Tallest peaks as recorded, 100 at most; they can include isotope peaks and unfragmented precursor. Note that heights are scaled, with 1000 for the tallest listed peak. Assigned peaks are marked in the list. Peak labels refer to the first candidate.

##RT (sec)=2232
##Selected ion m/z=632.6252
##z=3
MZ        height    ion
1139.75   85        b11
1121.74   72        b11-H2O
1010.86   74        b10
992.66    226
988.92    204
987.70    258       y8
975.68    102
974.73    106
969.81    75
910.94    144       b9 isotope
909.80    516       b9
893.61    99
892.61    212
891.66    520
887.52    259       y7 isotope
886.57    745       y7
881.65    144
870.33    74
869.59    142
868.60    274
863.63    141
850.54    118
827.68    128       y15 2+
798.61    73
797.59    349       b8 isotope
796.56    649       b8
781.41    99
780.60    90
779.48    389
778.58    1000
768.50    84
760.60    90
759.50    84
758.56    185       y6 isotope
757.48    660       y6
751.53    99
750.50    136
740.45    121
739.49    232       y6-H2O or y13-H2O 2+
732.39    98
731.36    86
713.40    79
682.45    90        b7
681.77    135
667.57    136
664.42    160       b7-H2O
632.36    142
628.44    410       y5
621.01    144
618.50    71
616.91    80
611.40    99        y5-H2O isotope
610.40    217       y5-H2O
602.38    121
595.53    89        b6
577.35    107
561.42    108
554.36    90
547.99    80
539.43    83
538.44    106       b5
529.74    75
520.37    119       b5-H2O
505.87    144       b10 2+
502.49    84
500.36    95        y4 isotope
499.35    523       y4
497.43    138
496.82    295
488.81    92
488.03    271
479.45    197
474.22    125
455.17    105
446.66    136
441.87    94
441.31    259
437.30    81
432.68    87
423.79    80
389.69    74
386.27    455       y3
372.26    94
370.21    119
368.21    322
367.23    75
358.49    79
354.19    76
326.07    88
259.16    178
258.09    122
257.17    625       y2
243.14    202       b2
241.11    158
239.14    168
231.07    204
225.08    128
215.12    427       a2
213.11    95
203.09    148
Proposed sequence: ELGTHGSNLTEEELETH [99%]
Mods: none
Chemical formula: C78H122N22O33
Precursor error: -0.4 ppm
Explained intensity: 44%
Bond coverage: 12 of 16
Measured neutral mass: 1894.854 Da
Cleavage: one end was not made by the enzyme
Order taken from the database: E1-L2, G3-H5, T16-H17

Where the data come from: Organism(s): Arabidopsis thaliana. Sample conditions: genotype: DCS4 overexpression (Flag tag); treatment: immunoprecipitation bait DCS4 (Flag tag). The proteins had been digested by trypsin. The spectra come from Orbitrap Fusion, and fragmentation was by HCD. Fragment masses are of low resolution, good to about 0.5 m/z.